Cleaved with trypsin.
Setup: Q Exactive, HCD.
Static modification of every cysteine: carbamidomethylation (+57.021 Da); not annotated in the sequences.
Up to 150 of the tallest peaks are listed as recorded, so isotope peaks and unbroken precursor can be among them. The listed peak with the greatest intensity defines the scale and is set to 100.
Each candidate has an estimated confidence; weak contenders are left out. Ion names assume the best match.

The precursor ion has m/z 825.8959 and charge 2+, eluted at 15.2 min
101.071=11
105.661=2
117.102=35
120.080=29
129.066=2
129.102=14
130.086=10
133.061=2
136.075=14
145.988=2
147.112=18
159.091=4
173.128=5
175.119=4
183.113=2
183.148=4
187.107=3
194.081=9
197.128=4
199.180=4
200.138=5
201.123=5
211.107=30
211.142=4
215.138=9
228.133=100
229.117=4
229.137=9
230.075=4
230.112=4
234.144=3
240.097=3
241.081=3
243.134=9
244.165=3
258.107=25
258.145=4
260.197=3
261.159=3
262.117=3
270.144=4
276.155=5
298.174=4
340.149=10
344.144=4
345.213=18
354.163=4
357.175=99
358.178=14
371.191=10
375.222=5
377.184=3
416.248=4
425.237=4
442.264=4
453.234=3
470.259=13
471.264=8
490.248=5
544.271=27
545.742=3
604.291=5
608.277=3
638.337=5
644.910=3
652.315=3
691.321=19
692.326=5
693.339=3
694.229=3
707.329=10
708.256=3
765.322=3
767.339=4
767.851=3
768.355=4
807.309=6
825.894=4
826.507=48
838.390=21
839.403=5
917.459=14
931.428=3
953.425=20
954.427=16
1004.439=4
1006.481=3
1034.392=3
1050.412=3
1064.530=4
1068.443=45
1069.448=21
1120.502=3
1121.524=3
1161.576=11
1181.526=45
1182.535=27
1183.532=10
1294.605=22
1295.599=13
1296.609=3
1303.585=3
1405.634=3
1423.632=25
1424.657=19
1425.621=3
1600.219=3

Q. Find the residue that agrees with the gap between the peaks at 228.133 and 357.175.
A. Taking the difference yields 129.042, in agreement with glutamate (E), residue mass 129.043.

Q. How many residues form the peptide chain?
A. Residues: 14.

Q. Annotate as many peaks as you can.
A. 147.112 (y1); 276.155 (y2); 375.222 (y3); 490.248 (y4); 604.291 (y5); 691.321 (y6); 838.390 (y7); 953.425 (y8); 1068.443 (y9); 1181.526 (y10); 1294.605 (y11); 228.133 (b2); 357.175 (b3); 470.259 (b4); 129.102 (y1-18); 130.086 (y1-17); 258.145 (y2-18); 1405.634 (y12-18); 767.851 (y13-17^2); 211.107 (b2-17); 340.149 (b3-17); 453.234 (b4-17); 200.138 (a2); 442.264 (a4); 825.894 (p^2); 201.123 (int(ID-28)); 215.138 (int(EI-28)); 229.117 (int(ID)); 230.075 (int(ND)); 230.112 (int(QE-28)); 240.097 (int(QE-18)); 243.134 (int(EI)); 258.107 (int(QE)); 344.144 (int(IDD)); 371.191 (int(QEI)); 101.071 (immonium Q); 120.080 (immonium F); 229.137 (b2 iso1); 358.178 (b3 iso1); 471.264 (b4 iso1); 692.326 (y6 iso1); 768.355 (y13-17^2 iso1); 954.427 (y8 iso1); 1069.448 (y9 iso1); 1182.535 (y10 iso1); 1183.532 (y10 iso2); 1295.599 (y11 iso1); 1296.609 (y11 iso2)

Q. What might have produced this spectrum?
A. VQEIIDDFSNDVEK
Posterior probability: 99%

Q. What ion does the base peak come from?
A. m/z 228.133 is labelled b2, which refers to the first 2 residues (VQ), charge 1+.

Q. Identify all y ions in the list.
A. y1, y2, y3, y4, y5, y6, y7, y8, y9, y10 and y11.

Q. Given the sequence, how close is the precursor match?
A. Using the theoretical m/z of 825.8965, one obtains an error of -0.7 ppm.

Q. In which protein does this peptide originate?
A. Uncharacterized protein (DDB_G0280801, Q54UV0, Dictyostelium discoideum), residues 505 to 518.